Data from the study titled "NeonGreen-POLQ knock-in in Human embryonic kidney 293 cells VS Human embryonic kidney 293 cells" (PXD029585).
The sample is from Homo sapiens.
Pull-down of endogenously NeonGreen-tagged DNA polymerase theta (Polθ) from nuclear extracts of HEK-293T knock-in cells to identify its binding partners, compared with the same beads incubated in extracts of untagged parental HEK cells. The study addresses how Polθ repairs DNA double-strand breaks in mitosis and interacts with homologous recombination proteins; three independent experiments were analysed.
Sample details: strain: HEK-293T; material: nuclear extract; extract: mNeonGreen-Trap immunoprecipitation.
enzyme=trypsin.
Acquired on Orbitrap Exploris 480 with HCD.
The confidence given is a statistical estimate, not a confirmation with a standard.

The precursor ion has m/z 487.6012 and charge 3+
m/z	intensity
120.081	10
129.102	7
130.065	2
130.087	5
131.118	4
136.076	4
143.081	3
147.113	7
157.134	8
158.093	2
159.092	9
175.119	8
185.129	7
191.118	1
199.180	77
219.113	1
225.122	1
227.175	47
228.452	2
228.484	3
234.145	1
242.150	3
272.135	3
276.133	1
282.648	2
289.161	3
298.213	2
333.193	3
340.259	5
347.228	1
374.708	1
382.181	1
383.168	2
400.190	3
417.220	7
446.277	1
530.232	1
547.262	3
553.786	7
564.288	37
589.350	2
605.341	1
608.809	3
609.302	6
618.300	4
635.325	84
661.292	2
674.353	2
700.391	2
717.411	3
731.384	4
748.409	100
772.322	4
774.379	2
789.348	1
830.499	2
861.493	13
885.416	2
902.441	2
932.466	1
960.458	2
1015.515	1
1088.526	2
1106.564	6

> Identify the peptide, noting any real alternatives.
1. ILQPERYDLWK - 0.99

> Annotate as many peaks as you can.
ion	m/z
y1-H2O	129.102
y1-NH3	130.087
Imm-Y	136.076
y1	147.113
Imm-W	159.092
a2	199.180
b2	227.175
y2	333.193
y3	446.277
y8(2+)	553.786
y9-H2O(2+)	608.809
y9-NH3(2+)	609.302
internal-PERYD	661.292
y10(2+)	674.353
internal-PERYDL	774.379
b8	1015.515
y8	1106.564